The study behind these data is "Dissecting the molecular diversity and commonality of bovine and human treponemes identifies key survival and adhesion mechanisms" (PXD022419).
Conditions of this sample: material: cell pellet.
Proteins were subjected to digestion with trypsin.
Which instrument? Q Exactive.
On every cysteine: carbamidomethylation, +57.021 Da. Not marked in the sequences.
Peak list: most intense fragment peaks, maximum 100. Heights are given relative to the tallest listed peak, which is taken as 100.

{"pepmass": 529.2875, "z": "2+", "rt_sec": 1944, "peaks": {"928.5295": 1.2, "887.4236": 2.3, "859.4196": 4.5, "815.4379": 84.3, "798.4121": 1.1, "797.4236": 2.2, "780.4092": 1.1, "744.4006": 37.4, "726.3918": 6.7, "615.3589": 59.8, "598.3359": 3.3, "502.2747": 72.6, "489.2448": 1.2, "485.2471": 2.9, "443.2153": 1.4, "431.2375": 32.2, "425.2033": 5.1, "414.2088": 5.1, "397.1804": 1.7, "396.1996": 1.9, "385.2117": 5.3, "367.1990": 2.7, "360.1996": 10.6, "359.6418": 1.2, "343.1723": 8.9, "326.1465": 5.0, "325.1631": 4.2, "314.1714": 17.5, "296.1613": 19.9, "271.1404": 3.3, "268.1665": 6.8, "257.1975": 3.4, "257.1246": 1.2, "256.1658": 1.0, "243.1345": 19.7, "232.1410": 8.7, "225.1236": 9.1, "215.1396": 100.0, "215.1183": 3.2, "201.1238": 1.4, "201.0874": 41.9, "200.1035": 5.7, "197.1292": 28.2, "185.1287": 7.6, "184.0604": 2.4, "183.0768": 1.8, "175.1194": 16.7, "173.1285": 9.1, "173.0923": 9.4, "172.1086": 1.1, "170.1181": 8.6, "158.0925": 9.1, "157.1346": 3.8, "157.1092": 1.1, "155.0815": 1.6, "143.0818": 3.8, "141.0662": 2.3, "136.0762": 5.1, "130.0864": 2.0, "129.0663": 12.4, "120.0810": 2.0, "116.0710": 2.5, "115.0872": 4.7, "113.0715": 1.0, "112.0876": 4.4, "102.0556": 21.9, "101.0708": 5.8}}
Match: EIAELAAQGR
Confidence: very high, 99%
PTMs: none
Theoretical neutral mass: 1056.5564 Da
Precursor error: +3.8 ppm
Explained intensity: 85%
Backbone bonds with an ion: 9 of 9
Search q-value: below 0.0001
From protein: HAMP domain-containing protein (HMPREF9195_01860, A0AA87TEF3)
Measured neutral mass: 1056.560 Da
Order not shown by the fragments: none
Peak annotations:
- 175.1194: y1
- 232.1410: y2
- 360.1996: y3
- 431.2375: y4
- 502.2747: y5
- 615.3589: y6
- 744.4006: y7
- 815.4379: y8
- 928.5295: y9
- 243.1345: b2
- 314.1714: b3
- 443.2153: b4
- 157.1092: y1-H2O
- 158.0925: y1-NH3
- 343.1723: y3-NH3
- 414.2088: y4-NH3
- 485.2471: y5-NH3
- 598.3359: y6-NH3
- 726.3918: y7-H2O
- 797.4236: y8-H2O
- 798.4121: y8-NH3
- 225.1236: b2-H2O
- 296.1613: b3-H2O
- 425.2033: b4-H2O
- 102.0556: a1
- 215.1396: a2
- 115.0872: AA-CO internal
- 143.0818: AA internal
- 157.1346: IA-CO internal
- 172.1086: AQ-CO internal
- 173.0923: AE-CO internal
- 183.0768: AE-H2O internal
- 185.1287: IA internal
- 200.1035: AQ internal
- 201.0874: AE internal
- 256.1658: LAA internal
- 257.1246: AQG internal
- 271.1404: AAQ internal
- 385.2117: AELA internal
- 101.0708: immonium Q
- 112.0876: immonium R-NH3